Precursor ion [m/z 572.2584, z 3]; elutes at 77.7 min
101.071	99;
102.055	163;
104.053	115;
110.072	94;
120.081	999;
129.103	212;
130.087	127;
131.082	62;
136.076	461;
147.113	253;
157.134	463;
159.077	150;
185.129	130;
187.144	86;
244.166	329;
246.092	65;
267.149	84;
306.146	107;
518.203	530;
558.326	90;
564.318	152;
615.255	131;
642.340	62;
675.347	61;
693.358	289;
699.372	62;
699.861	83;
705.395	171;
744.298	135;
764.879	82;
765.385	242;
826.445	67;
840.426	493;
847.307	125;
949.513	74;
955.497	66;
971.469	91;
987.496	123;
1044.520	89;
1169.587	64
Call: RMDDPECYFNSLPK
Probability: 0.99
Next best: n/a
Molecular formula: C74H111N19O24S2 | Explained intensity: 54% | Bonds covered: 8 of 13 | Protein: Kynurenine--oxoglutarate transaminase 3 (Kyat3, Q71RI9)
Peak annotations:
mz,ion
147.113,y(1)
244.166,y(2)
558.326,y(5)
705.395,y(6)
971.469,y(8)
518.203,b(4)
615.255,b(5)
744.298,b(6)
847.307,b(7)
129.103,y(1)-H2O
130.087,y(1)-NH3
102.055,imm. E
104.053,imm. M
120.081,imm. F
136.076,imm. Y

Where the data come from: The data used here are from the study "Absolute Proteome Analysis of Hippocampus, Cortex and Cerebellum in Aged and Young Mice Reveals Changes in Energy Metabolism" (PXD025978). The sample is from Mus musculus. Sample conditions: strain: C57BL/10J; extract: SDS lysate, MED FASP LysC and trypsin digest. Cleavage enzyme: trypsin. Precursors were fragmented using HCD; instrument: Q Exactive HF.